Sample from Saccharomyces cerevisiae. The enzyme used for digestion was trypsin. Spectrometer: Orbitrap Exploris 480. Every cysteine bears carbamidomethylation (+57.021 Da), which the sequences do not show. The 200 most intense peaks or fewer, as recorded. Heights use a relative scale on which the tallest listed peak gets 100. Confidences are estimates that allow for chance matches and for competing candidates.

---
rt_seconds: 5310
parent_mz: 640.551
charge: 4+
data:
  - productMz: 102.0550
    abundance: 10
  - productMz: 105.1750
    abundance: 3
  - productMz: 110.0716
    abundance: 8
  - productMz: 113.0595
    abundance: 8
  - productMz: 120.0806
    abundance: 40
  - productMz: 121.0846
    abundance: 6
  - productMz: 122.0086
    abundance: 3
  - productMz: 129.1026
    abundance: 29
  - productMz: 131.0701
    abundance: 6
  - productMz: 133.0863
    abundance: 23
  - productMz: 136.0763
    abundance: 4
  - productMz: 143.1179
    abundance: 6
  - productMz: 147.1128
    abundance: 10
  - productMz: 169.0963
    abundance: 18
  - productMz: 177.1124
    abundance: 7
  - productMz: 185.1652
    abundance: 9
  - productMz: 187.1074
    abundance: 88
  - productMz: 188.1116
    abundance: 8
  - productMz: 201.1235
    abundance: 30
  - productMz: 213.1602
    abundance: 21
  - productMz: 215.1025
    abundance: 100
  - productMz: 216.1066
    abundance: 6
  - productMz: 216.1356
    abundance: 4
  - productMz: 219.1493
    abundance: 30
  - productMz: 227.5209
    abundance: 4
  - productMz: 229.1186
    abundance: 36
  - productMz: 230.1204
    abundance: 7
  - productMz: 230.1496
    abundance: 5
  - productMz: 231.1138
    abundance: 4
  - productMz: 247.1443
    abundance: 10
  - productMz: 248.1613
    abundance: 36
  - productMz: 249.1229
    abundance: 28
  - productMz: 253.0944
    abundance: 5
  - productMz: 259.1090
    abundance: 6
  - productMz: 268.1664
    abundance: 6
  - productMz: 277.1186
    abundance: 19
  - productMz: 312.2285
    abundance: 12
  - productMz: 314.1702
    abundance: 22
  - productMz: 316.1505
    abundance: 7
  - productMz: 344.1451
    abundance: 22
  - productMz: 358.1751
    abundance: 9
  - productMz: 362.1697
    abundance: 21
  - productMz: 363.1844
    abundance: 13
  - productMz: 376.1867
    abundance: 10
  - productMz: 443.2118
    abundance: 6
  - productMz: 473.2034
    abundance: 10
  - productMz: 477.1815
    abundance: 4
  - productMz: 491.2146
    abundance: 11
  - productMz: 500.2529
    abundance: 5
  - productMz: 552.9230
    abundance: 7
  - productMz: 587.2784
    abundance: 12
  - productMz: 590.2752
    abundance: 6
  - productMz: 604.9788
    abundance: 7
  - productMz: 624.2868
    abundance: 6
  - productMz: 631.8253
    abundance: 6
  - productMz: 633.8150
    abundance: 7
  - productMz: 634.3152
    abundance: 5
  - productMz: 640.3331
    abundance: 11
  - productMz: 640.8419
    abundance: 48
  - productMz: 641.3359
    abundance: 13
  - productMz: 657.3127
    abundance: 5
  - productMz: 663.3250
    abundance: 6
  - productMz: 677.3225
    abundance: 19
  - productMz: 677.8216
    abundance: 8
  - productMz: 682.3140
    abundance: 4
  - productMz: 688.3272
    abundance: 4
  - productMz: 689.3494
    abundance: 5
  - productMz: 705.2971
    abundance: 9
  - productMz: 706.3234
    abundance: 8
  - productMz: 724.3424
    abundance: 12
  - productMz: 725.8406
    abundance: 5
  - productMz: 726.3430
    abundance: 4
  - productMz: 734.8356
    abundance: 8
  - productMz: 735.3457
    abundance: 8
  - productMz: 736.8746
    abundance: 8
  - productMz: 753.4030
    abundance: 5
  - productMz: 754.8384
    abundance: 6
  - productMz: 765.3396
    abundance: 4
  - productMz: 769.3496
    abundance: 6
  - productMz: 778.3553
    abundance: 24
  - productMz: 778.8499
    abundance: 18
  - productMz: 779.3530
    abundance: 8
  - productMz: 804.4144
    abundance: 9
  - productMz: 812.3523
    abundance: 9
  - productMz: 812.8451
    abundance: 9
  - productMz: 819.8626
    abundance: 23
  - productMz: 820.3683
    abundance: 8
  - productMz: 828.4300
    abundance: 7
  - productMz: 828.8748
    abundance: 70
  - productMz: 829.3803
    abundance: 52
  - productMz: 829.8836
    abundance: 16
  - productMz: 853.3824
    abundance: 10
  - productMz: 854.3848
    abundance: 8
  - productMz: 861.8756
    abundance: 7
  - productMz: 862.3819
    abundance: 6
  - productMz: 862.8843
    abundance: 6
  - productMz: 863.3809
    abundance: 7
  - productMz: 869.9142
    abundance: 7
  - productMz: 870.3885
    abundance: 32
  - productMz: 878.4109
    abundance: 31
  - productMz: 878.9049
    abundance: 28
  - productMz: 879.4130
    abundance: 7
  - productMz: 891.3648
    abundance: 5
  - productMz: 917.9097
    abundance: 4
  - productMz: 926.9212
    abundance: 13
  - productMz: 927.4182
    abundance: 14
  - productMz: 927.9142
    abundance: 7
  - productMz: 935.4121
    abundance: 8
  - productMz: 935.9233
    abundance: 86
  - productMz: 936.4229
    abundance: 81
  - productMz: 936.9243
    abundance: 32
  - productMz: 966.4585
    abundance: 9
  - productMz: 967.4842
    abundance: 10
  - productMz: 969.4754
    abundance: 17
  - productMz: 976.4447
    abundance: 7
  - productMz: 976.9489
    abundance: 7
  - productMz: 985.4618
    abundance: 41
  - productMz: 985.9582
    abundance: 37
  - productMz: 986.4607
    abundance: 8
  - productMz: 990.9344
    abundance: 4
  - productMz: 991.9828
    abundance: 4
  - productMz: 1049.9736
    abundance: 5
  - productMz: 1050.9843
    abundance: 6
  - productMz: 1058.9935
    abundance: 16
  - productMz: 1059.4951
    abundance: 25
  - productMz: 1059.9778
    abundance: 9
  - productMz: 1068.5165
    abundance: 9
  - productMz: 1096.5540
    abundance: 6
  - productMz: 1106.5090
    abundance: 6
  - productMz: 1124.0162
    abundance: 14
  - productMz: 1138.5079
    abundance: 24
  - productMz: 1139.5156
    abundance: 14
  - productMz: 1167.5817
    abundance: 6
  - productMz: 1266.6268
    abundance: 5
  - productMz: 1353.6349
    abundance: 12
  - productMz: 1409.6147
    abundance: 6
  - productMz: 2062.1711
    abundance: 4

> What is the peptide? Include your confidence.
1) VDVEFVDVTSDSKGDLEHSHDTK (high, 99%)

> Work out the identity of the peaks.
215.1025 b2, 187.1074 a2, 935.9233 y17²⁺, 936.4229 y17²⁺ iso1, 828.8748 y15²⁺, 829.3803 y15²⁺ iso1, 985.4618 y18²⁺, 120.0806 F immonium, 985.9582 y18²⁺ iso1, 248.1613 y2, 229.1186 internal VE, 936.9243 y17²⁺ iso2, 878.4109 y16²⁺, 219.1493 internal FV-CO, 201.1235 internal VT, 129.1026 y1-H2O, 878.9049 y16²⁺ iso1, 249.1229 internal EF-CO, 1059.4951 y19²⁺ iso1, 1138.5079 y10, 778.3553 y14²⁺, 819.8626 y15-H2O²⁺, 314.1702 b3, 344.1451 internal DVE, 362.1697 internal FVD, 277.1186 internal EF, 677.3225 y12²⁺, 778.8499 y14²⁺ iso1, 829.8836 y15²⁺ iso2, 1058.9935 y19²⁺, 1139.5156 y10 iso1, 927.4182 y17-H2O²⁺ iso1, 363.1844 y3, 926.9212 y17-H2O²⁺, 587.2784 y5, 724.3424 y6, 1353.6349 y12, 491.2146 internal DVEF, 102.0550 E immonium, 247.1443 internal FV, 147.1128 y1, 376.1867 internal VEF, 853.3824 y7, 358.1751 internal VEF-H2O, 966.4585 y8, 820.3683 y15-H2O²⁺ iso1, 734.8356 y13²⁺, 706.3234 y19³⁺, 779.3530 y14²⁺ iso2, 110.0716 H immonium, 677.8216 y12²⁺ iso1, 986.4607 y18²⁺ iso2, 188.1116 a2 iso1, 854.3848 y7 iso1, 976.4447 y18-H2O²⁺, 976.9489 y18-H2O²⁺ iso1, 869.9142 y16-NH3²⁺, 316.1505 internal DVT, 552.9230 y15³⁺, 879.4130 y16²⁺ iso2, 230.1204 internal VE iso1, 633.8150 y11²⁺, 927.9142 y17-H2O²⁺ iso2, 590.2752 b5, 216.1066 b2 iso1, 769.3496 y14-H2O²⁺, 259.1090 internal EF-H2O, 121.0846 F immonium iso1, 624.2868 y17³⁺, 443.2118 b4, 500.2529 y4, 657.3127 y18³⁺, 1266.6268 y11, 725.8406 y13-H2O²⁺, 230.1496 y2-H2O, 253.0944 internal HD, 689.3494 b6, 1049.9736 y19-H2O²⁺, 634.3152 y11²⁺ iso1, 726.3430 y13-H2O²⁺ iso1, 216.1356 internal SK, 477.1815 internal HSHD

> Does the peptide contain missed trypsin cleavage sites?
1, on the C-terminal side of K13.

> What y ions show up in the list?
y1, y2, y3, y4, y5, y6, y7, y8, y10, y11, y12, y13, y14, y15, y16, y17, y18 and y19.